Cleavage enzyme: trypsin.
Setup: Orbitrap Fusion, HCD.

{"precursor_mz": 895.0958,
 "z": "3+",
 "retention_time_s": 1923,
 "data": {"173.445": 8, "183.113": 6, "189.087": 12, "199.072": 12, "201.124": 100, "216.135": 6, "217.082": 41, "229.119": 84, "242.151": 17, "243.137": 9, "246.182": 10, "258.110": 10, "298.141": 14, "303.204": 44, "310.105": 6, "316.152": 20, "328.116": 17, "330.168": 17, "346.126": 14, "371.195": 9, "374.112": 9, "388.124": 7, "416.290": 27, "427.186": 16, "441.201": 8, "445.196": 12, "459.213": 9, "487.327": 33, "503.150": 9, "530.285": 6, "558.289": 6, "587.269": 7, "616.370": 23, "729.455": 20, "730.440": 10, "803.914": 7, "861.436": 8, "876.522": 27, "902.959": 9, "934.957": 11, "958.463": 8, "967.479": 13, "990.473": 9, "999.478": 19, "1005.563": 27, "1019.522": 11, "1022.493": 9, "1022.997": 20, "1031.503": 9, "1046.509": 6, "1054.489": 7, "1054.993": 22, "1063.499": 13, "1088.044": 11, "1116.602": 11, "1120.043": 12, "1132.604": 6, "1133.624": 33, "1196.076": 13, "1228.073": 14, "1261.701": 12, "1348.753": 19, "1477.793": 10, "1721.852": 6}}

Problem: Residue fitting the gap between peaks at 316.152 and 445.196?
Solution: Gap 129.044: glutamate (E), residue mass 129.043.

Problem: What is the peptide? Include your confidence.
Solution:
- VESELQEM(+15.99)DEESKQEFLEALGVK 99%

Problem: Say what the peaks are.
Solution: 201.124 is a2, 229.119 is b2, 303.204 is y3, 217.082 is internal ES, 487.327 is y5, 1133.624 is y10, 416.290 is y4, 1005.563 is y9, 876.522 is y8, 616.370 is y6, 1054.993 is y18-NH3^2, 729.455 is y7, 316.152 is b3, 999.478 is y17^2, 1348.753 is y12, 330.168 is internal SEL, 328.116 is internal ESE-H2O, 242.151 is internal LQ, 427.186 is b4-H2O, 346.126 is internal ESE, 1228.073 is y21^2, 298.141 is b3-H2O, 967.479 is y17-CH4SO^2, 1063.499 is y18^2, 199.072 is internal ES-H2O, 445.196 is b4, 1261.701 is y11, 1120.043 is y19^2, 189.087 is internal ES-CO, 934.957 is y16^2, 1116.602 is y10-NH3, 1088.044 is y19-CH4SO^2, 246.182 is y2, 258.110 is internal QE, 1477.793 is y13, 371.195 is internal ELQ, 1031.503 is y18-CH4SO^2, 990.473 is y17-H2O^2, 902.959 is y16-CH4SO^2, 459.213 is internal ESEL, 243.137 is internal EL, 861.436 is y15^2, 1054.489 is y18-H2O^2, 803.914 is y14^2, 216.135 is internal SK, 1721.852 is y15

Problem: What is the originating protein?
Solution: Ribosome-binding ATPase YchF (ychF, D5RB30), residues 241 to 263.

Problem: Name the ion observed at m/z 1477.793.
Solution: The signal at m/z 1477.793 corresponds to y13, namely the last 13 residues (ESKQEFLEALGVK), charge 1+.

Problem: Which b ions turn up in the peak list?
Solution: b2, b3 and b4.

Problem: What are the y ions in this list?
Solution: y2, y3, y4, y5, y6, y7, y8, y9, y10, y11, y12, y13, y14, y15, y16, y17, y18, y19 and y21.